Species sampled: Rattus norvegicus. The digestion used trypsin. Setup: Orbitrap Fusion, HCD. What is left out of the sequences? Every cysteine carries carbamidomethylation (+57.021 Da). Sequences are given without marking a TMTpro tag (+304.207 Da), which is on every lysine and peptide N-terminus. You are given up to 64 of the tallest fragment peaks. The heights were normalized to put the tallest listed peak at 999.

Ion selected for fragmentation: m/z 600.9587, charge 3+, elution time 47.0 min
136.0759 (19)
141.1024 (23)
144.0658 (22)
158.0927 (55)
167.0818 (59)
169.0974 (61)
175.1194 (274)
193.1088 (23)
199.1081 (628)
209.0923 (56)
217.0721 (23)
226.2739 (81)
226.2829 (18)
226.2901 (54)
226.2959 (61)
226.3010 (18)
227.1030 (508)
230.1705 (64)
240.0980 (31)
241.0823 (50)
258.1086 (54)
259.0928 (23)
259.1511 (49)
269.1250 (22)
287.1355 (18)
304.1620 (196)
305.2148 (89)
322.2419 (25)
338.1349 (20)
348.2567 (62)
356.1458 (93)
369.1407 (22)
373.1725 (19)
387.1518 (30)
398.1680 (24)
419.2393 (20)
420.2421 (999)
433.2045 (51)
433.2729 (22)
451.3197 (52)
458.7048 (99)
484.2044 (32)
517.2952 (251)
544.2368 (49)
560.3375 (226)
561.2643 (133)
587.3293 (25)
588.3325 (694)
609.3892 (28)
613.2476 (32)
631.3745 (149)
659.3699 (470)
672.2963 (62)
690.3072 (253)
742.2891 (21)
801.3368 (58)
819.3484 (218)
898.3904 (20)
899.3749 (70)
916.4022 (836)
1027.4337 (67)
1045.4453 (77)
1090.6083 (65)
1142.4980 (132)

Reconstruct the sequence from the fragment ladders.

The uncharged mass of the precursor at m/z 600.9587 (3+) is 1799.854 Da.

From the C-terminus, the y series, with water plus one proton (19.018) as its origin:
y1 175.1194: +156.1016 = R
y2 304.1620: +129.0426 = E
y3 433.2045: +129.0425 = E
y4 561.2643: +128.0598 = Q
y5 690.3072: +129.0429 = E
y6 819.3484: +129.0412 = E
y7 916.4022: +97.0538 = P
y8 1045.4453: +129.0431 = E
y9 1142.4980: +97.0527 = P
Remaining mass between the last y ion and MH+: 658.36 = a stretch that the mass alone does not identify

b ions: N-terminus first, starting mass one proton (1.007):
b1 420.2421: +419.2348 = D with the terminal +304.21
b2 517.2952: +97.0531 = P
b3 588.3325: +71.0373 = A
b4 659.3699: +71.0374 = A

DPAAPEPEEQEER, calculated mass 1799.850 Da, is the peptide that was matched.

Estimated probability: 0.99
Peaks accounted for: {"b1": 420.2421, "y7": 916.4022, "b3": 588.3325, "int PE-CO": 199.1081, "int PE": 227.1030, "b4": 659.3699, "y1": 175.1194, "y5": 690.3072, "b2": 517.2952, "a3": 560.3375, "y6": 819.3484, "y2": 304.1620, "a4": 631.3745, "y4": 561.2643, "y9": 1142.4980, "y7^2": 458.7048, "int EPE": 356.1458, "intact tag": 305.2148, "y8": 1045.4453, "y7-NH3": 899.3749, "y8-H2O": 1027.4337, "y5-H2O": 672.2963, "int PA": 169.0974, "y6-H2O": 801.3368, "int PE-H2O": 209.0923, "y1-NH3": 158.0927, "int EQ": 258.1086, "y3": 433.2045, "int EE-H2O": 241.0823, "y4-NH3": 544.2368, "int PEEQE": 613.2476, "int PEEQ": 484.2044, "int EQ-H2O": 240.0980, "int EEQ": 387.1518, "int EE": 259.0928, "int PA-CO": 141.1024, "int EEQ-H2O": 369.1407, "int PEEQEE": 742.2891, "y7-H2O": 898.3904, "int EPE-H2O": 338.1349, "y2-NH3": 287.1355}